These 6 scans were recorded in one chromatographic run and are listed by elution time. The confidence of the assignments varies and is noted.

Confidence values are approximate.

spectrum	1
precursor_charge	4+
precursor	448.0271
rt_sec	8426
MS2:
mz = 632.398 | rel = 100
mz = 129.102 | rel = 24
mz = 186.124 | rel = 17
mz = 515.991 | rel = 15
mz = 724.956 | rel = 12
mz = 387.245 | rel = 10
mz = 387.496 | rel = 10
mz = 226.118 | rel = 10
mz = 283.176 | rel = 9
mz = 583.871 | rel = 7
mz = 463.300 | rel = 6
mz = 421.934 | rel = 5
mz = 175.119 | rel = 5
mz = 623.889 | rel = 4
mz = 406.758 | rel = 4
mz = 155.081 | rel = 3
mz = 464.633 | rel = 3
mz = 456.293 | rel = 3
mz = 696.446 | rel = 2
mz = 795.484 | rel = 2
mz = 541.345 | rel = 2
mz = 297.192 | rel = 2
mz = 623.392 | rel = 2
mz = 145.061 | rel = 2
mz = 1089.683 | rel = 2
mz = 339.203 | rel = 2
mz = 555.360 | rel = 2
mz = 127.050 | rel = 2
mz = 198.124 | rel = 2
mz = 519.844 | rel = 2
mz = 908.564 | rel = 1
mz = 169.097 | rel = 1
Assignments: y1 +R 175.119 | y7^2 406.758 | y8^2 +L 463.300 | y9^2 +L 519.844 | y10^2 +A 555.360 | y11^2 +G 583.871 | y12^2 +P 632.398 | y12^3 421.934 | y13^2 +K 696.446 | y13^3 464.633 | y14^2 +G 724.956 | y15^3 +P 515.991 | y15^4 387.245 | b2 +GS 145.061 | y7-NH3 795.484 | y8-NH3 908.564 | y12-H2O^2 623.392 | y12-NH3^2 623.889 | b2-H2O 127.050 | b3-H2O 226.118 | int(PG) 155.081 | int(PA) 169.097 | int(GK) 186.124 | int(PGK) 283.176 | int(PGAL) 339.203 | y15^4 M+1 387.496
Assignment: GSVPGKPGALLSIR[Methyl]PAVR
Est. probability: 0.35

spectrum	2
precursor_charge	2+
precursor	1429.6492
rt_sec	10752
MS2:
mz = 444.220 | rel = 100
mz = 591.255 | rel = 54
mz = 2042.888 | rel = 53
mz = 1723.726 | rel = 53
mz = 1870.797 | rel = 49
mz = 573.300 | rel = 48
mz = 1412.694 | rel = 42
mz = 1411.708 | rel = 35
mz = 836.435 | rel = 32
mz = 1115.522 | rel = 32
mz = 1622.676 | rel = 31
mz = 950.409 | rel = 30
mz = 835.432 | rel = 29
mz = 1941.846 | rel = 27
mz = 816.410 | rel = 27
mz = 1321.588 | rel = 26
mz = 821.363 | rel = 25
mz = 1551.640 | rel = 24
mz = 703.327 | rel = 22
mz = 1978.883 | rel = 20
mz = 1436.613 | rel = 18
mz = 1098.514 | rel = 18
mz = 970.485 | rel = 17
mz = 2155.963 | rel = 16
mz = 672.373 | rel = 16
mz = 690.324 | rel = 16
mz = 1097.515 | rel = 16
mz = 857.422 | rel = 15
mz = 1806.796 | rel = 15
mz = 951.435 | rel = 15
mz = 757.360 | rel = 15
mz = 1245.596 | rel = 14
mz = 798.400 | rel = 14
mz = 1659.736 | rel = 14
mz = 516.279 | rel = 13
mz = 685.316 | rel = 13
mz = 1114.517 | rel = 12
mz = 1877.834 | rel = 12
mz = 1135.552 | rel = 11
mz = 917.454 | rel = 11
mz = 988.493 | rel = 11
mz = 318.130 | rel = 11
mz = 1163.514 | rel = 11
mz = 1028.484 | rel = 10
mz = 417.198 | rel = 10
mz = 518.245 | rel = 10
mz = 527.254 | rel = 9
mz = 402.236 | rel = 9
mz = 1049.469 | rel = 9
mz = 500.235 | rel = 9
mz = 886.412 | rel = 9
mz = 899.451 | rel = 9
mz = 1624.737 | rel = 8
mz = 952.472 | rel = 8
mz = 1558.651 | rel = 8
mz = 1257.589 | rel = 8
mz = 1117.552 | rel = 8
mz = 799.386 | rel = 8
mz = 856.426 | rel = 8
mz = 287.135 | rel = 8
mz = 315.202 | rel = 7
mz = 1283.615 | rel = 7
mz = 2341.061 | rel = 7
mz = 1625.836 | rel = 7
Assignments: nothing assigned
Assignment: unassigned

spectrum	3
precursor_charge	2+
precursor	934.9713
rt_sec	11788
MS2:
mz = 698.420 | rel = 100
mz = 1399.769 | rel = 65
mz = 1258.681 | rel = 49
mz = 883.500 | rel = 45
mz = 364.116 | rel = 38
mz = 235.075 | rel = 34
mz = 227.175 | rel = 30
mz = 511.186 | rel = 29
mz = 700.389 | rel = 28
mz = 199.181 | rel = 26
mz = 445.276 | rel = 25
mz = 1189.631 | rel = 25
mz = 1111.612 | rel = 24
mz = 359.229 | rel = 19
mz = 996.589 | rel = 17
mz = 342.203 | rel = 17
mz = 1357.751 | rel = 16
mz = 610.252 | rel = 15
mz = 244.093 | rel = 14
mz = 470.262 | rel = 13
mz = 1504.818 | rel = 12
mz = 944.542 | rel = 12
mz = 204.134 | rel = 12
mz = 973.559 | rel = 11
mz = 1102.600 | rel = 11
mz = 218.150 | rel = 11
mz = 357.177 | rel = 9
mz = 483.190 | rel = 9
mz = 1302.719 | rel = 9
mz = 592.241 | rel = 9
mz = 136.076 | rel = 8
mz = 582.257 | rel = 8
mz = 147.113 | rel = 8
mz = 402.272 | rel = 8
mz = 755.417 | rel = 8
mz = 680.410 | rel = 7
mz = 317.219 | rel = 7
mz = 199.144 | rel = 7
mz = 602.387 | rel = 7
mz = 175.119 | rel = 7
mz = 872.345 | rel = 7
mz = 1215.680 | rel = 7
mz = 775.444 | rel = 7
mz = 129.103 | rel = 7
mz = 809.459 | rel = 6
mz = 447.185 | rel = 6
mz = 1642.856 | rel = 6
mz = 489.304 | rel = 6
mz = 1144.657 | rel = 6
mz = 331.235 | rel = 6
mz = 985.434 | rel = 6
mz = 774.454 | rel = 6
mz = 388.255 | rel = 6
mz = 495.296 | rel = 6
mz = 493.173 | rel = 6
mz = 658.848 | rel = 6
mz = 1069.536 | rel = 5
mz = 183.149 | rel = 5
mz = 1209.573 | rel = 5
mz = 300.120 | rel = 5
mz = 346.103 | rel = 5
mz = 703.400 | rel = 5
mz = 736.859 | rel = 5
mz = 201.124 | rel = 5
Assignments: y1 +K 147.113 | y2 +G 204.134 | y3 +L 317.219 | y4 +A 388.255 | y5 +G 445.276 | y8 +PGV 698.420 | y10 +GQ 883.500 | y11 +I 996.589 | y12 +N[Deamidated] 1111.612 | y13 +F 1258.681 | y14 +V 1357.751 | y15 +F 1504.818 | b2 +M[Oxidation]S 235.075 | b3 +E 364.116 | b4 +F 511.186 | b5 +V 610.252 | b7 +FN[Deamidated] 872.345 | b8 +I 985.434 | y1-H2O 129.103 | y9-NH3 809.459 | b3-CH4SO 300.120 | b3-H2O 346.103 | b4-CH4SO 447.185 | b4-H2O 493.173 | b5-H2O 592.241 | a4 483.190 | a5 582.257 | int(PGVGAL) 495.296
Assignment: M[Oxidation]SEFVFN[Deamidated]IGQPGVGALGK selected as M+1
Est. probability: 0.90

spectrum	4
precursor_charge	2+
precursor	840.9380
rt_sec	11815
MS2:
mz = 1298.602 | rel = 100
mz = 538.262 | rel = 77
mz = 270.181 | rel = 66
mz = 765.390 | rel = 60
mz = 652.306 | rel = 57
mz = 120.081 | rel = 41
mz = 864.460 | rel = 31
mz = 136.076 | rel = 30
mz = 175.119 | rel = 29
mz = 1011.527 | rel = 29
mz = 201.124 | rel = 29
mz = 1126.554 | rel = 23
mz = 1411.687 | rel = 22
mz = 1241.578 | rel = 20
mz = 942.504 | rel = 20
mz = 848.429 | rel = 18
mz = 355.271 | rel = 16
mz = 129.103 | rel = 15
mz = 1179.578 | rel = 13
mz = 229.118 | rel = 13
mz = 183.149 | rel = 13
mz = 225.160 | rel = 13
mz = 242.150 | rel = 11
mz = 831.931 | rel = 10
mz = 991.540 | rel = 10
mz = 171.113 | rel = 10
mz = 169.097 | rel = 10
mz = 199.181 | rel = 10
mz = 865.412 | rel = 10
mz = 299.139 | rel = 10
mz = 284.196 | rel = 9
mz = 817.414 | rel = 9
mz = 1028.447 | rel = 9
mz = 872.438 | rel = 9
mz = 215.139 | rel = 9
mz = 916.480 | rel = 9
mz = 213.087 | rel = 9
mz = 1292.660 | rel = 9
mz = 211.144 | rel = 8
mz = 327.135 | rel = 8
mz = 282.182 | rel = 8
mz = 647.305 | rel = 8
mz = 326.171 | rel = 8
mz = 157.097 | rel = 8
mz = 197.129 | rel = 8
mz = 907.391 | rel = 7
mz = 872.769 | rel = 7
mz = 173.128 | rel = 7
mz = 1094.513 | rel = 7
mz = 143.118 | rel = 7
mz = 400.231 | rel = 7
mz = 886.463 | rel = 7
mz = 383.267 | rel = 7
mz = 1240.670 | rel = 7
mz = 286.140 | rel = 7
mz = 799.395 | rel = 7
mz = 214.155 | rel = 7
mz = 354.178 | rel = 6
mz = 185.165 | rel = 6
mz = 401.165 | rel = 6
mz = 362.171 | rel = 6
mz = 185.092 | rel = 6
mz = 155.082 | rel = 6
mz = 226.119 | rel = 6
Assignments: nothing assigned
Assignment: no peptide assigned

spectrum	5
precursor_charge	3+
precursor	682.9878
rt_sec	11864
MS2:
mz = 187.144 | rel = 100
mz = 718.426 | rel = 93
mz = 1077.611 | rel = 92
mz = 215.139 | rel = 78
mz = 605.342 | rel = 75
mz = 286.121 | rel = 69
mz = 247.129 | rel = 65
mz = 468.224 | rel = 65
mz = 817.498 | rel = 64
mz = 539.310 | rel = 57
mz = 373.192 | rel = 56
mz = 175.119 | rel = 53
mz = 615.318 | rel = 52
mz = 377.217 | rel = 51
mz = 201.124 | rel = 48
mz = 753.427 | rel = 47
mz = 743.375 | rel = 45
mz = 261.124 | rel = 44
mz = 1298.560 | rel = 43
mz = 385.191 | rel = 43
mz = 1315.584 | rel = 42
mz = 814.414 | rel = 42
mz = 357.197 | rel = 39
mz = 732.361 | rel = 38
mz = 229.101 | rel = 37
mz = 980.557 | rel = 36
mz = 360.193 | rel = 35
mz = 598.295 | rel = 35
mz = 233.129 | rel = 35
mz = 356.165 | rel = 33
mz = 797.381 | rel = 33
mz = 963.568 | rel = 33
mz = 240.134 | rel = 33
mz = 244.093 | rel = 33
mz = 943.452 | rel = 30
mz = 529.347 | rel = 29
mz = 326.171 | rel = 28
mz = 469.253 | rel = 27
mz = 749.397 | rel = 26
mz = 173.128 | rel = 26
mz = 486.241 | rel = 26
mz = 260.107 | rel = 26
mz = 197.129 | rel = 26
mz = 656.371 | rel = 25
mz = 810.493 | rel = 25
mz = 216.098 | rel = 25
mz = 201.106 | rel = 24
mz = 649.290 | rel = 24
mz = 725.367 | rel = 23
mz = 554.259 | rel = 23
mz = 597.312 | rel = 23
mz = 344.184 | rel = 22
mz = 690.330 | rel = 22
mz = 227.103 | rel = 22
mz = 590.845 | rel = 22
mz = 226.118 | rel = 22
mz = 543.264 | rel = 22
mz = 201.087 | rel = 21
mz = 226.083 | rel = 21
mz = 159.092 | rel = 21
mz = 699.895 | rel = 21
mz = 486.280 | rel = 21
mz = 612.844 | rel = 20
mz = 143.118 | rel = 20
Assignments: nothing assigned
Assignment: not identified

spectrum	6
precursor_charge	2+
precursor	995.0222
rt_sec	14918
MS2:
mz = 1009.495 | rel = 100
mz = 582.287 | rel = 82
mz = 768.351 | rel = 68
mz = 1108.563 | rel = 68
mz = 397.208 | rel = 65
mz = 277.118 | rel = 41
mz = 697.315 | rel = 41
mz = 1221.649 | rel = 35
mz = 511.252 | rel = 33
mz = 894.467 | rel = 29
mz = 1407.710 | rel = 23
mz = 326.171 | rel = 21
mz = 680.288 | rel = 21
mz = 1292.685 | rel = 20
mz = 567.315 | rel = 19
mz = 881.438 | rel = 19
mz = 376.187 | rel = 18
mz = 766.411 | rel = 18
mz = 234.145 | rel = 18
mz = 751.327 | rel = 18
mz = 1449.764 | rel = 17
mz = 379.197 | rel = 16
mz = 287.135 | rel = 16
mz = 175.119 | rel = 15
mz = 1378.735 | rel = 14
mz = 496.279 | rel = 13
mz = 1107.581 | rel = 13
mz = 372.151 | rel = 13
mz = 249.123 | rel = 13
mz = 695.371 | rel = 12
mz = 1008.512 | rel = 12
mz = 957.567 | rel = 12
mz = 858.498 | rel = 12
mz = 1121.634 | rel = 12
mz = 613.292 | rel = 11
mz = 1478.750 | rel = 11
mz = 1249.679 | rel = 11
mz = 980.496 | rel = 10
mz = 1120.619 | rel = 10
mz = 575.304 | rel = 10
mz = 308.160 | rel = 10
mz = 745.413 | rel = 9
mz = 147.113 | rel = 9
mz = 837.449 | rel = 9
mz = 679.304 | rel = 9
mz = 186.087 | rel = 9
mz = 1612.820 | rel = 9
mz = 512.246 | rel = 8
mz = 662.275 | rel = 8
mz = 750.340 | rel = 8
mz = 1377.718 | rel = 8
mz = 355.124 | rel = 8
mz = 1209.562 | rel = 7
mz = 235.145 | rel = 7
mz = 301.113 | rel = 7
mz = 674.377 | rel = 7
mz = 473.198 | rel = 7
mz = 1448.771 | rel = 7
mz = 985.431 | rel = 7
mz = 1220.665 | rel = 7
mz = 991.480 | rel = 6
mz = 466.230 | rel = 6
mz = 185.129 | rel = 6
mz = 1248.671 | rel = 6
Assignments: y1 +K 147.113 | y6 674.377 | y7 +A 745.413 | y8 +L 858.498 | y9 +V 957.567 | y10 +Y 1120.619 | y11 +Q 1248.671 | y12 +E 1377.718 | y13 +A 1448.771 | b2 +FE 277.118 | b3 +V 376.187 | a2 249.123 | y11 M+1 1249.679 | y13 M+1 1449.764
Assignment: FEVYAEQYVLAIDVEAK selected as M+2
Est. probability: 0.90

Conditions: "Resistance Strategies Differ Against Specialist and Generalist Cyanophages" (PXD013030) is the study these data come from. Recorded for this sample: organism: Synechococcus; treatment: cyanophage infection. Cleaved with trypsin. Fragmentation: HCD; instrument: Q Exactive.